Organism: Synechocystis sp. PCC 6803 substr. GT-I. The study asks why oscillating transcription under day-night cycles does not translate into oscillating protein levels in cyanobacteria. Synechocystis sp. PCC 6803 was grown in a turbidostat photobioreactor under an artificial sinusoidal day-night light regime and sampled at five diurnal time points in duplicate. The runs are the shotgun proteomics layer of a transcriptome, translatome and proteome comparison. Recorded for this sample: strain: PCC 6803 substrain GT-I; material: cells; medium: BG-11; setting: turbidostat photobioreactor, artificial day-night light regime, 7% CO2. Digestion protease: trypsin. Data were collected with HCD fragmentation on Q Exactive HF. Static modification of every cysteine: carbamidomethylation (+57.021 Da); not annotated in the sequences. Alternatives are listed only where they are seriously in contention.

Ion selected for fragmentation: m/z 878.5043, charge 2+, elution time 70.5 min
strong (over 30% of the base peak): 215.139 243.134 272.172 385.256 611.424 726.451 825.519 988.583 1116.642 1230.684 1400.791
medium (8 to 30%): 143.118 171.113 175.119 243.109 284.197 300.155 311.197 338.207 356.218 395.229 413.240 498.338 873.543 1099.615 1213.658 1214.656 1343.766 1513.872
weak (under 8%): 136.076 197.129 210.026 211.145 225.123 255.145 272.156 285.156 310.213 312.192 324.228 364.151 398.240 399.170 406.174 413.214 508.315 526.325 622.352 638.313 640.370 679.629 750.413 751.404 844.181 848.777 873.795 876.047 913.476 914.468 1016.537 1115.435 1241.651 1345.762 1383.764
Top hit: ELLGLNQYVDLIIPR - firm
Elemental formula: C81H134N20O23
Calculated mass: 1754.9931 Da
Error: +0.6 ppm
Share of listed intensity explained: 92%
Bond coverage: 13 of 14
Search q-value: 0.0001
Source protein: Gamma-glutamyl phosphate reductase 1 (proA1, P54902)
Species: Synechocystis sp.
Precursor neutral mass: 1754.994 Da
Stretches of unproven order: E1-L2
What each peak is:
immonium Y: 136.08
int(LG-28): 143.12
int(LG): 171.11
y1: 175.12
int(IP): 211.15
a2: 215.14
b2-18: 225.12
int(NQ): 243.11
b2: 243.13
y2-17: 255.15
y2: 272.17
int(LLG): 284.20
int(GLN): 285.16
int(IIP): 324.23
b3-18: 338.21
b3: 356.22
y3: 385.26
b4-18: 395.23
int(LGLN): 398.24
int(NQY): 406.17
int(GLNQ): 413.21
b4: 413.24
y4: 498.34
b5-18: 508.32
b5: 526.33
y5: 611.42
b6-18: 622.35
b6: 640.37
y6: 726.45
b7-18: 750.41
b7-17: 751.40
y7: 825.52
b8-18: 913.48
b8-17: 914.47
y8: 988.58
y9-17: 1099.62
y9: 1116.64
y10-17: 1213.66
y10-17 iso1: 1214.66
y10: 1230.68
b11-17: 1241.65
y11: 1343.77
y12-17: 1383.76
y12: 1400.79
y13: 1513.87